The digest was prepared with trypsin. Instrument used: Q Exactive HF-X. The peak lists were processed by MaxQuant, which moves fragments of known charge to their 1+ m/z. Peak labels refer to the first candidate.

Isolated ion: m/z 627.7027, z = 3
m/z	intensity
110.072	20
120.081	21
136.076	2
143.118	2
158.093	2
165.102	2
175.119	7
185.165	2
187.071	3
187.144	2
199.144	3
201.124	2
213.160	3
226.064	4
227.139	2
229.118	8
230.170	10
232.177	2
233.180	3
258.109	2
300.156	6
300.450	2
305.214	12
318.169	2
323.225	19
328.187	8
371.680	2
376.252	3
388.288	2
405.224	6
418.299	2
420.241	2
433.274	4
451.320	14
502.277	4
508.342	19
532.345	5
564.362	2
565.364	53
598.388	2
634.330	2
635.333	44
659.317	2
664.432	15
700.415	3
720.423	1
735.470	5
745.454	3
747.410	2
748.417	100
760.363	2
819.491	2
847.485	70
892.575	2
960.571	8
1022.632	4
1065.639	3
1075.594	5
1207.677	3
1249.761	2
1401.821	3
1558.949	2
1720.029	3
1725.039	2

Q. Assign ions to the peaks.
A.
y1 451.320
y2 508.342
y3 565.364
y4 664.432
y5 735.470
b1 376.252
b2 433.274
b4 635.333
b5 748.417
b6 847.485
b7 960.571
b8 1075.594
a5 720.423
a6 819.491
int. LV-CO 185.165
int. DA 187.071
int. DL-CO 201.124
int. LV 213.160
int. DL 229.118
int. DAA 258.109
int. LDA 300.156
int. DLV 328.187
cleaved tag 305.214

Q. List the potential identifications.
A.
1. (+304.21)-AGSDLVLDAAVGGK(+304.21) - 99%

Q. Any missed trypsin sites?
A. None present.